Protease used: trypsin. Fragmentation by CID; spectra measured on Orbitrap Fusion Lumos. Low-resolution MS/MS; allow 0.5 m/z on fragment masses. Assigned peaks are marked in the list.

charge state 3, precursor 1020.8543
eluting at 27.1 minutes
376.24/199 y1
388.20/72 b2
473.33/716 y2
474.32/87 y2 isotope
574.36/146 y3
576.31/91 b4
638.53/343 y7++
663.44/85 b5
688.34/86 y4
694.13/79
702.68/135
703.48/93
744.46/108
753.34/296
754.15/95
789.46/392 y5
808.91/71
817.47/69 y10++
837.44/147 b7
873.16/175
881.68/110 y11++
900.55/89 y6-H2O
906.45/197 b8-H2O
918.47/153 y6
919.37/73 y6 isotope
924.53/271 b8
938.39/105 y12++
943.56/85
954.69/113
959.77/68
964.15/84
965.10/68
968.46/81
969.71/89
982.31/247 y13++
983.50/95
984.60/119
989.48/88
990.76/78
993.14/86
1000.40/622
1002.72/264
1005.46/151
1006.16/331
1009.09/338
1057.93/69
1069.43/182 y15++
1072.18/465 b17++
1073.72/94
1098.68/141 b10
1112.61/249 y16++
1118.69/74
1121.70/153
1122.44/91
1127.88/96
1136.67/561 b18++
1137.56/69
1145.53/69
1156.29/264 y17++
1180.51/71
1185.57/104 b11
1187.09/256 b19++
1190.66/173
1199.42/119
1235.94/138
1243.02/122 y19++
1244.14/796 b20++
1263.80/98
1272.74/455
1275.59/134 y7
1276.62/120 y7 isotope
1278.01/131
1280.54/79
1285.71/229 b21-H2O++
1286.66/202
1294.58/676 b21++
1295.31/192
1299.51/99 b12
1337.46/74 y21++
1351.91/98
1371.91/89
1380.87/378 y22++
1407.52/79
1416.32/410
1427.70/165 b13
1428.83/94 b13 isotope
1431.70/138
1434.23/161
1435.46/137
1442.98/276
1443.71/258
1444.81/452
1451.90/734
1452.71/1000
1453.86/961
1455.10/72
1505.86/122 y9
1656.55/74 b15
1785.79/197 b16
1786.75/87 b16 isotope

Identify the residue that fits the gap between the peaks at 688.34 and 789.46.
gap=101.12; residue=threonine (T); residue mass=101.05

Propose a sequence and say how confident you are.
[TMT6plex]-ASTSSSSSSSSNQQTEK[TMT6plex]ETNTPK[TMT6plex]
P(correct): 99%
Runners-up: n/a